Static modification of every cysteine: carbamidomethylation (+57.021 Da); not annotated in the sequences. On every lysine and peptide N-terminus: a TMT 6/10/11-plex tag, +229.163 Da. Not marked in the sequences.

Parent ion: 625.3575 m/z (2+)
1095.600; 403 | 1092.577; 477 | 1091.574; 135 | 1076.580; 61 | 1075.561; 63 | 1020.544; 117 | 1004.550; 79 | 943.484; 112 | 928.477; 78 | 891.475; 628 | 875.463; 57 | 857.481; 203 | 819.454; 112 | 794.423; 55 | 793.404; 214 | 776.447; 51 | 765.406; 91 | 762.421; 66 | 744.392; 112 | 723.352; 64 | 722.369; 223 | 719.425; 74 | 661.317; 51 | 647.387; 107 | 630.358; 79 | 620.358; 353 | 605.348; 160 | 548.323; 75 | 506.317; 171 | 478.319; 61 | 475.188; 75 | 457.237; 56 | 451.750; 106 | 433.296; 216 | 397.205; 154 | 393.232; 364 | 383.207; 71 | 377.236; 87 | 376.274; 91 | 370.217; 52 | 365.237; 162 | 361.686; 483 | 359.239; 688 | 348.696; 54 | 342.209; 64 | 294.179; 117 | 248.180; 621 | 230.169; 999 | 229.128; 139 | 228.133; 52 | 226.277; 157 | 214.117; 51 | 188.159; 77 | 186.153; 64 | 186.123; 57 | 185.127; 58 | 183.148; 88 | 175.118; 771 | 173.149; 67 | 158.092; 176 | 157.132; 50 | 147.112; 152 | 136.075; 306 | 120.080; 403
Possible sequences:
#1 YINVGDLAR: very high
Modified residues: only the fixed ones
Molecular formula: C53[13C]4H93N14[15N]O16
Precursor error: -2.0 ppm
Backbone bonds with an ion: 8 of 8
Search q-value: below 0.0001
Protein: Adenylate kinase isoenzyme 6 (AK6, Q9Y3D8)
Position in protein: 31-39
Observed mass: 1248.700 Da
Residues whose order the peaks leave open: none
Annotation:
- 175.118: y1
- 359.239: y3
- 630.358: y6
- 744.392: y7
- 857.481: y8
- 393.232: b1
- 506.317: b2
- 620.358: b3
- 719.425: b4
- 776.447: b5
- 891.475: b6
- 1004.550: b7
- 158.092: y1-NH3
- 229.128: y2-NH3
- 342.209: y3-NH3
- 457.237: y4-NH3
- 365.237: a1
- 478.319: a2
- 136.075: immonium Y
- 230.169: whole tag

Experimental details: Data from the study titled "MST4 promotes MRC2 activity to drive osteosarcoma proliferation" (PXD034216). Sample from Homo sapiens. Sample conditions: strain: SaOS-2; material: osteosarcoma cells; tmt mix: MST4 overexpression and empty vector control, three replicates each. Proteins were proteolysed with trypsin. Spectra were acquired by HCD fragmentation; the instrument was Orbitrap Fusion.